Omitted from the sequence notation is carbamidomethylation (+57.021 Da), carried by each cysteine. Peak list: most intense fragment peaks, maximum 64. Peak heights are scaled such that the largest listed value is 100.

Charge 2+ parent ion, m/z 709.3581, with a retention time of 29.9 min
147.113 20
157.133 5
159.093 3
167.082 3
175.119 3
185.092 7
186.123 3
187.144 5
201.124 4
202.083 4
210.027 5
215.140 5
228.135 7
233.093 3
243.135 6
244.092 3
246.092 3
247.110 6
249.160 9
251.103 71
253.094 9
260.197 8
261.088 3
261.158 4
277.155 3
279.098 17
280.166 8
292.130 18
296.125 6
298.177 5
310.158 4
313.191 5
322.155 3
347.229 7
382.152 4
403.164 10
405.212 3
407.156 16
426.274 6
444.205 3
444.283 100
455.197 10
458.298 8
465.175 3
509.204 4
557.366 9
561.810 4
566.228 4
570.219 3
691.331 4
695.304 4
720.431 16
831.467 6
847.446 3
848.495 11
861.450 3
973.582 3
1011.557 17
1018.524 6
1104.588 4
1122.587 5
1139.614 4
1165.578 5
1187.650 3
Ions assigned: 147.113 [y1 +K], 260.197 [y2 +I], 347.229 [y3 +S], 444.283 [y4 +P], 557.366 [y5 +I], 720.431 [y6 +Y], 848.495 [y7 +Q], 1011.557 [y8 +Y], 1139.614 [y9 +Q], 279.098 [b2 +DY], 407.156 [b3 +Q], 570.219 [b4 +Y], 426.274 [y4-H2O], 831.467 [y7-NH3], 1122.587 [y9-NH3], 261.088 [b2-H2O], 251.103 [a2], 167.082 [int PS-H2O], 185.092 [int PS], 201.124 [int SI], 249.160 [int YI-CO], 277.155 [int YI], 280.166 [int IPS-H2O], 292.130 [int YQ], 298.177 [int IPS], 405.212 [int QYI], 455.197 [int YQY]
Suggested sequence: DYQYQYIPSIK [99%]
Formula: C67H96N14O20 | Calculated mass: 1416.6925 Da | Mass error: +6.4 ppm | Matched intensity: 70% | Precursor neutral mass: 1416.702 Da | Residues whose order the peaks leave open: D1-Y2

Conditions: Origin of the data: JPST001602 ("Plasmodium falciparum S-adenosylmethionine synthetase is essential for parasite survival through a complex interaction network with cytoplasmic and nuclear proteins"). Conditions of this sample: organism: Plasmodium falciparum; strain: NF54; extract: streptavidin pull-down of biotinylated proteins; method: nanoLC-MS/MS Orbitrap Exploris 480 DDA positive mode. The proteins had been digested by trypsin. The peptide ions were fragmented by HCD.